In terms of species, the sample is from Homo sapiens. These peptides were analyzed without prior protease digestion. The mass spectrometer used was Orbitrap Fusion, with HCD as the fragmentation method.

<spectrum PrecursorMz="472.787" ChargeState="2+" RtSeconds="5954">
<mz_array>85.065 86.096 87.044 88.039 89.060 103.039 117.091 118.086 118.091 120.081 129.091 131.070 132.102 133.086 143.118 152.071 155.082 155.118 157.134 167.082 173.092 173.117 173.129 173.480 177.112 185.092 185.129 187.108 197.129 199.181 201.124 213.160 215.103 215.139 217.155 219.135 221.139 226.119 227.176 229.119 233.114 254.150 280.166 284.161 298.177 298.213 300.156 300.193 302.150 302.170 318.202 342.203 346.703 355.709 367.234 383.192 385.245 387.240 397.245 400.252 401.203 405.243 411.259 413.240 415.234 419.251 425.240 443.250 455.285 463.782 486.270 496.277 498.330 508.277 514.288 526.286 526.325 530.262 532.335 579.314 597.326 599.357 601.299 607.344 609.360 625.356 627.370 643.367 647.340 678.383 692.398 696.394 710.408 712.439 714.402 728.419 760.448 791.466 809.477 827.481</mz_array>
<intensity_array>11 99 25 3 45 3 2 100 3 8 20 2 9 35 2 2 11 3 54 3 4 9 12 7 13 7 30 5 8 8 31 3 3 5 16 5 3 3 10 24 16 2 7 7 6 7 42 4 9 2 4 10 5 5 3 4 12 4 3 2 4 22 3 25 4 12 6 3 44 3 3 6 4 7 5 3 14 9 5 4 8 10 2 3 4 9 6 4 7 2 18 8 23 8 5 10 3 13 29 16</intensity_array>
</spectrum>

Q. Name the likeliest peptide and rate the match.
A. AIDILTTVV (almost certain)

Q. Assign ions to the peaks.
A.
mz,ion
86.096,Imm-L/I
88.039,Imm-D
118.086,y1
157.134,a2
173.129,int. TV-CO
185.129,b2
197.129,int. LT-H2O
199.181,int. IL-CO
201.124,int. TV
215.139,int. LT
217.155,y2
227.176,int. IL
229.119,int. ID
284.161,int. TTV-H2O
300.156,b3
300.193,y3-H2O
302.170,int. TTV
318.202,y3
342.203,int. IDI
385.245,a4
413.240,b4
419.251,y4
443.250,int. DILT
455.285,int. IDIL
463.782,parent-H2O 2+
498.330,a5
526.325,b5
532.335,y5
609.360,b6-H2O
627.370,b6
710.408,b7-H2O
728.419,b7
760.448,y7
809.477,b8-H2O
827.481,b8

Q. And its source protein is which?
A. Importin-9 (IPO9, Q96P70), residues 670 to 678.